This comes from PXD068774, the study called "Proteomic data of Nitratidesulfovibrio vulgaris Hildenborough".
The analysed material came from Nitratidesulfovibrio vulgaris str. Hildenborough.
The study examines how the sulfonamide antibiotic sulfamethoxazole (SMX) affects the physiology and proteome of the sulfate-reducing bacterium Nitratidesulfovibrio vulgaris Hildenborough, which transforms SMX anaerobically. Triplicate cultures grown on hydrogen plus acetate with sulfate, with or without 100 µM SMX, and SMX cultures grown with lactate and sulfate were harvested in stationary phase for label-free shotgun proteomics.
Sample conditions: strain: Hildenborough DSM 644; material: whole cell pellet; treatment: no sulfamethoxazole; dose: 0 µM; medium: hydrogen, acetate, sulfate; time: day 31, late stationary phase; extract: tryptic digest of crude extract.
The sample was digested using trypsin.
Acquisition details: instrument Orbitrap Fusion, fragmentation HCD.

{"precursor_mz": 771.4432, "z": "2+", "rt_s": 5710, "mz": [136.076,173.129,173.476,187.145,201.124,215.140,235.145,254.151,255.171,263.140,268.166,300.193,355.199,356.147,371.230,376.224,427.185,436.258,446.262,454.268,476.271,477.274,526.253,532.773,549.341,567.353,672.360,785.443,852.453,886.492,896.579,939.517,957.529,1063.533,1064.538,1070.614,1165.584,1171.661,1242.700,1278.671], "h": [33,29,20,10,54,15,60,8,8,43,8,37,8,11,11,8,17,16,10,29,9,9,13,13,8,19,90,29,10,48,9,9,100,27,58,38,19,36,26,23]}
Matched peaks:
y4: 446.262
y6: 672.360
y7: 785.443
y8: 886.492
y9: 957.529
y10: 1070.614
y11: 1171.661
y12: 1242.700
b2: 201.124
b3: 300.193
b4: 371.230
y9-18: 939.517
b5-18: 454.268
b6-18: 567.353
a2: 173.129
internal-TI-28: 187.145
internal-TI: 215.140
internal-PEE: 356.147
internal-PEEA: 427.185
internal-PEEAV: 526.253
Candidates, best first:
- SLVATIATLPEEAVK	0.99
Modified residues: none; Elemental formula: C69H120N16O23; Intensity explained: 61%; Cleavages seen: 9 of 14; Order not shown by the fragments: S1-L2, P10-E11, E12-K15
Probable second peptide in the scan: YVLTPDIFDSLEK (2+, m/z 770.40): b2 263.140, b3 376.224, y4 476.271, b4 477.274, y9 1063.533, b9 1064.538